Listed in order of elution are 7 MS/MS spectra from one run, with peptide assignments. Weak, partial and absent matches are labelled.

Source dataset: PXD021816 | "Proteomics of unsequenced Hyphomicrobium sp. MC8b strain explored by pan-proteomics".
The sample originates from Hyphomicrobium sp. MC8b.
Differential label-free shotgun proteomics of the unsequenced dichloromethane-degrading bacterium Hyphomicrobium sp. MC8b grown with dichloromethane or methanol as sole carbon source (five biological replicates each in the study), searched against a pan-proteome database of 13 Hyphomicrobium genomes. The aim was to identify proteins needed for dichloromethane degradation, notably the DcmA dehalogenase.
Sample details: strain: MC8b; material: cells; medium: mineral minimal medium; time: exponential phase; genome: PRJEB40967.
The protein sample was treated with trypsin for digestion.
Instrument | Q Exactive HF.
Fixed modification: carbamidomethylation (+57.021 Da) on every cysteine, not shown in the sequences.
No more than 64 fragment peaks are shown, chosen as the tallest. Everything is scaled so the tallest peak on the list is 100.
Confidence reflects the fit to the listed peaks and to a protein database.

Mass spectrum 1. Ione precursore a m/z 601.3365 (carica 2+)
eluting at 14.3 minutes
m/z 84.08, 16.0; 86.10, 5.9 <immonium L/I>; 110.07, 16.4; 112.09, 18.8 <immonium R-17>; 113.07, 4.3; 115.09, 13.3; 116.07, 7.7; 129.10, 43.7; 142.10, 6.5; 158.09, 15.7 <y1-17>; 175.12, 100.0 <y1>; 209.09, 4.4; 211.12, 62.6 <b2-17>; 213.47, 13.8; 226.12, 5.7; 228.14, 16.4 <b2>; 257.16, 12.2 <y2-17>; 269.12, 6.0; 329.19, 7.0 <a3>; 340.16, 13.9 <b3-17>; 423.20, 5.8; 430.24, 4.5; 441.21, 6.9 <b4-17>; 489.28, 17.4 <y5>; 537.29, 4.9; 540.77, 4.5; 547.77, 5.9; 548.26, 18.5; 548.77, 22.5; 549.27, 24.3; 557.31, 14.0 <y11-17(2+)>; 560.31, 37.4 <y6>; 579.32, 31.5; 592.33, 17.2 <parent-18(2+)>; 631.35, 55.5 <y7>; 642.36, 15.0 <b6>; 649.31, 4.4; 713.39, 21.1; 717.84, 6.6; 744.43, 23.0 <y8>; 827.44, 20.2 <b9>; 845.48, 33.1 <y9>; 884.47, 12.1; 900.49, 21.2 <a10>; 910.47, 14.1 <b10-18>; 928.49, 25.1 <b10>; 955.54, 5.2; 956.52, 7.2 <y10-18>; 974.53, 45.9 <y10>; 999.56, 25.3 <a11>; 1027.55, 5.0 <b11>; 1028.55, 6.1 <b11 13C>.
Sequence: ARETIAAGGTVR
How sure: 0.65
Next best: ARETLAAGGTVR, 0.35
I/L variants: identical fragment masses.

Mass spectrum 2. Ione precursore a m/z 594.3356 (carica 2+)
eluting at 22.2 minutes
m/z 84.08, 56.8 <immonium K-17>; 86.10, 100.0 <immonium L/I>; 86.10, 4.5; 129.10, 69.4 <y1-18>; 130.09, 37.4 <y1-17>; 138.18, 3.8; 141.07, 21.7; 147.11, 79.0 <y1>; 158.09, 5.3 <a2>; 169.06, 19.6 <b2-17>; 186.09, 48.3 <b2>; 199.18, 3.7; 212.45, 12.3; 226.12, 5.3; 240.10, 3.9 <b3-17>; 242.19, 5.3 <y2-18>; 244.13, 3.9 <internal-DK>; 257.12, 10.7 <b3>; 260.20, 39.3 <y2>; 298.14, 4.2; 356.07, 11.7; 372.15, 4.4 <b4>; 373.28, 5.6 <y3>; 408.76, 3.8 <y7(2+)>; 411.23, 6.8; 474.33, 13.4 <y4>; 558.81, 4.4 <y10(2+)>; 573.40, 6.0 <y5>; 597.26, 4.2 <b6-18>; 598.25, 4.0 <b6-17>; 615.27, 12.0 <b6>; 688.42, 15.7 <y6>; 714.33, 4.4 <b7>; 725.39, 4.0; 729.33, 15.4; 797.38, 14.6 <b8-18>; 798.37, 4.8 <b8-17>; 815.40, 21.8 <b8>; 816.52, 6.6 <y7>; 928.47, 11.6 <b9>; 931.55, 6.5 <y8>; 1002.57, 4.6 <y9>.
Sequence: ANADKDVTIIK
How sure: 0.99
Next best: none

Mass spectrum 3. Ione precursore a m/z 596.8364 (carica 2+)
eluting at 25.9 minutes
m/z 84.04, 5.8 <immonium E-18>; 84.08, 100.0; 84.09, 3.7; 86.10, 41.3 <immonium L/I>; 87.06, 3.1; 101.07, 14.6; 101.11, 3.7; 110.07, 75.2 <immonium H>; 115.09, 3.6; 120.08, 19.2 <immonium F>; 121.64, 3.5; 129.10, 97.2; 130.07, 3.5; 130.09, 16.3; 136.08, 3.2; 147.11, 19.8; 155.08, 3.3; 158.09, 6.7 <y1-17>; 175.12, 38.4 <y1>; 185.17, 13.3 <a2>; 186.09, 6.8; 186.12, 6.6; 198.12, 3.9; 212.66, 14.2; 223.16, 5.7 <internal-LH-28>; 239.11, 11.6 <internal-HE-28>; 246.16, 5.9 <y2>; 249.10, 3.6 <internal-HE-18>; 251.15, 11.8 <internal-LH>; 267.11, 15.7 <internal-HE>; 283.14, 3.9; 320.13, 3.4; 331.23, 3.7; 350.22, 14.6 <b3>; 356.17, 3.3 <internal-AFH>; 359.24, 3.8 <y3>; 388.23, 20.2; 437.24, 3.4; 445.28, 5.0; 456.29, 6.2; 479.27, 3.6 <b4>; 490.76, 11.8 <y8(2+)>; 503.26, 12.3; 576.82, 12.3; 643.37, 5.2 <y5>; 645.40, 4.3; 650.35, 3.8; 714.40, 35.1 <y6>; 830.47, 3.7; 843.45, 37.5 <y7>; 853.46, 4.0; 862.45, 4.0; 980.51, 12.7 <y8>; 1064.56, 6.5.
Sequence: VLHEAFHIAR
How sure: 0.90
Next best: none

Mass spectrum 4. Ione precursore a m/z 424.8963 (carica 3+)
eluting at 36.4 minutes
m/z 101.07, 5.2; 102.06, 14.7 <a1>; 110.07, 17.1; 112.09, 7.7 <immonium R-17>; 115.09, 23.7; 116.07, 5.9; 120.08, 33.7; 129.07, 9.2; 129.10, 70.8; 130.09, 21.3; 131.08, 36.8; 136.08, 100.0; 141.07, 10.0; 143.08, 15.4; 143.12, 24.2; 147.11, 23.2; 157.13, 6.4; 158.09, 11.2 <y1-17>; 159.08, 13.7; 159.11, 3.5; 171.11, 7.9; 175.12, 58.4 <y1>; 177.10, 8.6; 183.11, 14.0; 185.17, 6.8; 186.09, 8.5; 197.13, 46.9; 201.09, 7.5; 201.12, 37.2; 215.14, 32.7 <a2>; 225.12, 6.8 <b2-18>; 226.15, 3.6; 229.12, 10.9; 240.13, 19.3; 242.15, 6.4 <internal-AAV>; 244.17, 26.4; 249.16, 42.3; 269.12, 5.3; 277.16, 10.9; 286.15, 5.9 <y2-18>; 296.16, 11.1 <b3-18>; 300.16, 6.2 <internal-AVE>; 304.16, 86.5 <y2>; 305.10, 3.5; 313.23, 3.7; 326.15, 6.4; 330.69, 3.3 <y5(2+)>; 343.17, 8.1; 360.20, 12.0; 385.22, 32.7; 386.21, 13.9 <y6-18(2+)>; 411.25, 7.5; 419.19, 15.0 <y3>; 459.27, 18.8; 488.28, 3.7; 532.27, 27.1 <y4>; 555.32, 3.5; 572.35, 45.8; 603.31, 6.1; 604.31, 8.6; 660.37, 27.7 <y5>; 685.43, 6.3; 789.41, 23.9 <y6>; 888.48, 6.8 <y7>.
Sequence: ELAAVEKLDER
How sure: 0.99
Next best: none

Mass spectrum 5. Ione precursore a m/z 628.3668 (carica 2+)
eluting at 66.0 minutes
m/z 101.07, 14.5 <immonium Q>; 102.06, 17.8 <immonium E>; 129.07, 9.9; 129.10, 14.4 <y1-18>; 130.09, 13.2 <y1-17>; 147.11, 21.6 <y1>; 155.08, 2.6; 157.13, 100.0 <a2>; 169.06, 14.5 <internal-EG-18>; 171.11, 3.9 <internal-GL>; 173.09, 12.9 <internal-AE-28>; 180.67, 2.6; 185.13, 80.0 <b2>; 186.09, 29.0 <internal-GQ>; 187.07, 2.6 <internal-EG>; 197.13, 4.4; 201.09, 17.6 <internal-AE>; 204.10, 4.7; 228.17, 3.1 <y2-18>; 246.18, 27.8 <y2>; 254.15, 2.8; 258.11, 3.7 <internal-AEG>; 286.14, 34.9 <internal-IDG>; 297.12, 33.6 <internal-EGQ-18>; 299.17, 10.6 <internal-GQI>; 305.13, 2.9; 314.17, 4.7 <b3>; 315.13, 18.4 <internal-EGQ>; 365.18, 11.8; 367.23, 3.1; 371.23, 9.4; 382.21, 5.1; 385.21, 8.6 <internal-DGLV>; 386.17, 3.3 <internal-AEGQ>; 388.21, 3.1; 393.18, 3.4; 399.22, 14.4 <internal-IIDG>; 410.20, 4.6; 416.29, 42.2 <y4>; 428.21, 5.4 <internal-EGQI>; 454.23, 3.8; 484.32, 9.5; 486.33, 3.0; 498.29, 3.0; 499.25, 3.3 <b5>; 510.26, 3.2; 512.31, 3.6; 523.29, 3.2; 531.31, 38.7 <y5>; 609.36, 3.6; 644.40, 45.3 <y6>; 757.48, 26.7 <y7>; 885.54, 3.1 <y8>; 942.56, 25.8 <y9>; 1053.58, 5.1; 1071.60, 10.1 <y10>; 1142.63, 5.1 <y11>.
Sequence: LAEGQIIDGLVK
How sure: 0.99
Next best: none

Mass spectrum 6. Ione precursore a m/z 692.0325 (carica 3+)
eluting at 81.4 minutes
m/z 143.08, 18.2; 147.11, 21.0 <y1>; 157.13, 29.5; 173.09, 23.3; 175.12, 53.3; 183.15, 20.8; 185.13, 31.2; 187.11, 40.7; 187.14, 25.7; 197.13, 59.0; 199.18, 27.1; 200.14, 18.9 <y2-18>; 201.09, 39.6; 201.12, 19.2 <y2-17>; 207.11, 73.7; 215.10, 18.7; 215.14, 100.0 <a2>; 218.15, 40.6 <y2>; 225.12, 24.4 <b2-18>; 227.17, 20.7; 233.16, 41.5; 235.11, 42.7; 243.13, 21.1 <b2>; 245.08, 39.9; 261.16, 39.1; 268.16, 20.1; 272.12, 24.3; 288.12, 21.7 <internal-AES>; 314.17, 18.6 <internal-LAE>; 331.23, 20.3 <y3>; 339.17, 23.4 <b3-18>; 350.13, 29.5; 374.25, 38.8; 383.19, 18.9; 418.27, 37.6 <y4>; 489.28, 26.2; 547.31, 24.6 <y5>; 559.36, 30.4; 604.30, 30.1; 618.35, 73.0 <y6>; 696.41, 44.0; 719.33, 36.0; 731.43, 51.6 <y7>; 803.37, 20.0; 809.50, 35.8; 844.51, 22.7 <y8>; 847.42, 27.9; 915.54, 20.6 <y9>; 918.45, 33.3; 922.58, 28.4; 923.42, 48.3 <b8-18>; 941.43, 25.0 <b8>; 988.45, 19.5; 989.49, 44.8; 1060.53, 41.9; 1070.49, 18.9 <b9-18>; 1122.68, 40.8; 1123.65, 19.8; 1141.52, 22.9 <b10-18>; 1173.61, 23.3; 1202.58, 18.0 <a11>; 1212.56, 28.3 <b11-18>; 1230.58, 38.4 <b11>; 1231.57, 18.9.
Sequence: ELNPSREDFAALLAESLAK
How sure: 0.99
Next best: none

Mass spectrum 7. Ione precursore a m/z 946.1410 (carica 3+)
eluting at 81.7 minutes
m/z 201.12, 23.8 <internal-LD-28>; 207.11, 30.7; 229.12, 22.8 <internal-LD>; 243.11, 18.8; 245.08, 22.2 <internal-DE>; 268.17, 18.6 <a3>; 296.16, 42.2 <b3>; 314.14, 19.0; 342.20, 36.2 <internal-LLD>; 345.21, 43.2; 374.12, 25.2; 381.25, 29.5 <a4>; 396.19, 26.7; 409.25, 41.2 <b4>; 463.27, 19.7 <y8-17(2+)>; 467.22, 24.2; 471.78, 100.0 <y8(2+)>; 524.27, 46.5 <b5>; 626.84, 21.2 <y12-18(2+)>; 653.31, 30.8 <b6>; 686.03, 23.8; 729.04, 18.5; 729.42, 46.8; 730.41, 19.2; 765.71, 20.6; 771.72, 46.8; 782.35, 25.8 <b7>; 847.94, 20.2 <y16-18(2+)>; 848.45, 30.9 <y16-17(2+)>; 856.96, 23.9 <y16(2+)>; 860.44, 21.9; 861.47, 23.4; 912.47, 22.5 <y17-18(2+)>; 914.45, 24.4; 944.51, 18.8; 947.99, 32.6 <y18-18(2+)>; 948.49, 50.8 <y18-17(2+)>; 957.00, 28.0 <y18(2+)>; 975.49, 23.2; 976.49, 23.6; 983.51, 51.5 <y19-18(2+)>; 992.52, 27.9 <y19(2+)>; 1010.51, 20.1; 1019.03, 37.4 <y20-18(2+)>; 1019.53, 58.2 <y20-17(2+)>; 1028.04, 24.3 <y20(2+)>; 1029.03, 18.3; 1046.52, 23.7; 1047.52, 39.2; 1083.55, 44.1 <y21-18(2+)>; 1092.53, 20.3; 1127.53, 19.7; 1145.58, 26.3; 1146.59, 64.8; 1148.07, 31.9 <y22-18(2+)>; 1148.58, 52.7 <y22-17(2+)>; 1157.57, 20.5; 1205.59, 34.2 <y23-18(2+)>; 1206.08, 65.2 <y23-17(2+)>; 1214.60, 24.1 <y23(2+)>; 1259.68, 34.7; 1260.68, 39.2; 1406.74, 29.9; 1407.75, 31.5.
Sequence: [Gln->pyro-Glu]-QALLDEEAAAEAELEAAADRRAEALAR
How sure: 0.90
Next best: none